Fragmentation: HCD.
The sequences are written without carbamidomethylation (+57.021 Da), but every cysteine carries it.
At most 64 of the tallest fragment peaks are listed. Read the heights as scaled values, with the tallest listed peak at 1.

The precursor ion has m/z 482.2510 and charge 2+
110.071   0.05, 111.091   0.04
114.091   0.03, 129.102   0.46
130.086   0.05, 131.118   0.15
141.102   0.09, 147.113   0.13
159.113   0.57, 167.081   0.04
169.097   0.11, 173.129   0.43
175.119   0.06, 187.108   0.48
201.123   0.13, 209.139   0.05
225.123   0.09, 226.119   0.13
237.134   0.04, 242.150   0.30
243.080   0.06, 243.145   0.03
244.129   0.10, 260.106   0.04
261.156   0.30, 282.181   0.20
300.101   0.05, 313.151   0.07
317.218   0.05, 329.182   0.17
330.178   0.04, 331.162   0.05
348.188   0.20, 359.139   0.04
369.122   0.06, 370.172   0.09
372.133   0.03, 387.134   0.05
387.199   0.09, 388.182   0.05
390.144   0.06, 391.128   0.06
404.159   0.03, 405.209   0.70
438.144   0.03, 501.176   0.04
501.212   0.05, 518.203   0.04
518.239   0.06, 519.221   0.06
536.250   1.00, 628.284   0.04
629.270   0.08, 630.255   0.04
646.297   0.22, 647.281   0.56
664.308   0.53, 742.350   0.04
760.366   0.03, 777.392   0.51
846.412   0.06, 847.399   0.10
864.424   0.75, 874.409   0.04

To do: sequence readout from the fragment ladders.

The precursor sits at m/z 482.2510 with charge 2+, so the neutral mass is 962.487 Da.

y ions in order from the C-terminus, measured from water plus a proton (19.018):
y1 147.113: +128.095 = K
y2 261.156: +114.043 = N
y3 348.188: +87.032 = S
y4 405.209: +57.021 = G
y5 536.250: +131.041 = M
y6 664.308: +128.058 = Q
y7 777.392: +113.084 = L/I
y8 864.424: +87.032 = S
The whole peptide (MH+) lies 99.07 above the last y ion, matching V

Match: VSLQMGSNK, calculated mass 962.486 Da. The mass differences alone cannot distinguish L from I.

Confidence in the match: 0.99
Annotated peaks:
* 147.113 = y1 +K
* 261.156 = y2 +N
* 348.188 = y3 +S
* 405.209 = y4 +G
* 536.250 = y5 +M
* 664.308 = y6 +Q
* 777.392 = y7 +L
* 864.424 = y8 +S
* 187.108 = b2 +VS
* 129.102 = y1-18
* 130.086 = y1-17
* 243.145 = y2-18
* 244.129 = y2-17
* 330.178 = y3-18
* 331.162 = y3-17
* 387.199 = y4-18
* 388.182 = y4-17
* 518.239 = y5-18
* 519.221 = y5-17
* 646.297 = y6-18
* 647.281 = y6-17
* 760.366 = y7-17
* 846.412 = y8-18
* 847.399 = y8-17
* 169.097 = b2-18
* 282.181 = b3-18
* 159.113 = a2
* 173.129 = internal-SL-28
* 201.123 = internal-SL
* 242.150 = internal-LQ
* 260.106 = internal-QM
* 329.182 = internal-SLQ
* 390.144 = internal-MGSN
* 404.159 = internal-QMGS